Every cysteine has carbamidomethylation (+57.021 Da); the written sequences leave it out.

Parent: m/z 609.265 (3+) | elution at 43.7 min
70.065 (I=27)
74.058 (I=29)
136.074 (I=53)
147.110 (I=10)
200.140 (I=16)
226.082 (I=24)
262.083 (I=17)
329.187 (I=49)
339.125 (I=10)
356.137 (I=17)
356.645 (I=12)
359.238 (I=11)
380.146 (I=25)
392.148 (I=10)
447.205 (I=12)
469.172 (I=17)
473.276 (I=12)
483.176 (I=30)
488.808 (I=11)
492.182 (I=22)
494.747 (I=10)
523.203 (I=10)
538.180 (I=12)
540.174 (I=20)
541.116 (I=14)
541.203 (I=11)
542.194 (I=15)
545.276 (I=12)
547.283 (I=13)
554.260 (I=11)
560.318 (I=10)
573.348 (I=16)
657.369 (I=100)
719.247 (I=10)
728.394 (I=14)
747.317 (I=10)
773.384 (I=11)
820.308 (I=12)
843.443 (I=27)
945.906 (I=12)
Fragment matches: 473.276 (y4+); 560.318 (y5+ +S); 657.369 (y6+ +P); 329.187 (y6++); 728.394 (y7+ +A); 843.443 (y8+ +D); 719.247 (b6+); 820.308 (b7+ +T); 494.747 (y9-H2O++); 545.276 (y10-H2O++); 226.082 (b2-H2O+); 541.203 (b5-H2O+); 542.194 (b5-NH3+); 380.146 (internal TYD); 540.174 (internal CTYD); 70.065 (Imm-P); 136.074 (Imm-Y)
Proposed peptide: ENPSMCTYDAPSLNAR - highly likely, 90%
Elemental formula: C74H116N22O28S2
Calculated mass: 1824.7771 Da
Matched intensity: 56%
Observed mass: 1824.773 Da

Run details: Source species: Morus alba. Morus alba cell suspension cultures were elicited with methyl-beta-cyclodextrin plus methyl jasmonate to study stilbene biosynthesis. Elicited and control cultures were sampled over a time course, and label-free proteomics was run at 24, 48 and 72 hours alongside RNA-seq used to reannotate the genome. Sample details: material: suspension culture cells; extract: total protein, phenol extraction, tryptic digest; time: 72 h. Peptides were produced with trypsin as the protease. The instrument in this experiment was 6550 iFunnel Q-TOF LC/MS; ions were fragmented by CID.